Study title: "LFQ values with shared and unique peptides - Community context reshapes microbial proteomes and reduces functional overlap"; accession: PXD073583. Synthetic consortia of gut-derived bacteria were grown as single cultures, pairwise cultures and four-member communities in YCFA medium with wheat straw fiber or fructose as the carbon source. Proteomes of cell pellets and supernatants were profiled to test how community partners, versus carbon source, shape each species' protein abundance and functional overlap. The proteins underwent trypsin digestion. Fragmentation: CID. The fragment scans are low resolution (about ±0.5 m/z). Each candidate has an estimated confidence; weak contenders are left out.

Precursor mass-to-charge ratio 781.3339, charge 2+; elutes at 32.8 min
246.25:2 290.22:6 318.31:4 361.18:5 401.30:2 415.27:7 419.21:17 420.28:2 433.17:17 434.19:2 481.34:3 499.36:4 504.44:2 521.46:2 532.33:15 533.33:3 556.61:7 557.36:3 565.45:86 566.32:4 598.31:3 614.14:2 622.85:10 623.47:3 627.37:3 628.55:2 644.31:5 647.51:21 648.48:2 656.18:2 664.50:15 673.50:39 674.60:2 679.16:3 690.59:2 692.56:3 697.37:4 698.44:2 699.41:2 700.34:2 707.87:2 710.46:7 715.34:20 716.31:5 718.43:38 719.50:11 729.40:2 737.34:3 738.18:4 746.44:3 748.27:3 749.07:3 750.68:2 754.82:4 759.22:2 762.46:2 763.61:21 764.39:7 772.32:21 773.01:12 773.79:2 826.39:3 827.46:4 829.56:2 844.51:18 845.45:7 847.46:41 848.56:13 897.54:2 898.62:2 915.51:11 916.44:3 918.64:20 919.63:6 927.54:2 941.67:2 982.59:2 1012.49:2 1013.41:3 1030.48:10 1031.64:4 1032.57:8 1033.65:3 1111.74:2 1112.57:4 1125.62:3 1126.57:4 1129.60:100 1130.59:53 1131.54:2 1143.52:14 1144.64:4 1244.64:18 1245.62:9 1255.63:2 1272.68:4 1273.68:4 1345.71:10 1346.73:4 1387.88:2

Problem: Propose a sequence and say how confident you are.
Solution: SETDPNAEADIEDR - 0.99

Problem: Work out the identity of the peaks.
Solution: y(3) = 419.21, y(4) = 532.33, y(5) = 647.51, y(6) = 718.43, y(7) = 847.46, y(8) = 918.64, y(9) = 1032.57, y(10) = 1129.60, y(10)^2 = 565.45, y(11) = 1244.64, y(11)^2 = 622.85, y(12) = 1345.71, y(12)^2 = 673.50, b(3) = 318.31, b(4) = 433.17, b(6) = 644.31, b(7) = 715.34, b(8) = 844.51, b(9) = 915.51, b(10) = 1030.48, b(11) = 1143.52, b(12) = 1272.68, y(10)-NH3 = 1112.57, y(12)-H2O^2 = 664.50, b(4)-H2O = 415.27, b(6)-NH3 = 627.37, b(7)-H2O = 697.37, b(8)-H2O = 826.39, b(8)-NH3 = 827.46, b(9)-H2O = 897.54, b(10)-H2O = 1012.49, b(10)-NH3 = 1013.41, b(11)-H2O = 1125.62, b(11)-NH3 = 1126.57, precursor-H2O^2 = 772.32, y(3) isotope = 420.28, b(4) isotope = 434.19, y(4) isotope = 533.33, y(5) isotope = 648.48, b(7) isotope = 716.31, y(6) isotope = 719.50, b(8) isotope = 845.45, y(7) isotope = 848.56, b(9) isotope = 916.44, y(8) isotope = 919.63, b(10) isotope = 1031.64, y(9) isotope = 1033.65, y(10) isotope = 1130.59, b(11) isotope = 1144.64, y(11) isotope = 1245.62, b(12) isotope = 1273.68, y(12) isotope = 1346.73

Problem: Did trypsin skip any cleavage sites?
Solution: Zero missed sites.

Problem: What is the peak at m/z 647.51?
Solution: m/z 647.51 is y(5): the last 5 residues (DIEDR), charge 1+.

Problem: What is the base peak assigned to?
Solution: m/z 1129.60 corresponds to y(10), i.e. the last 10 residues (PNAEADIEDR), charge 1+.

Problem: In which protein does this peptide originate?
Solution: Phosphoglucomutase (SAMN02745229_01555, A0A1M5YL40, Butyrivibrio fibrisolvens), residues 31 to 44.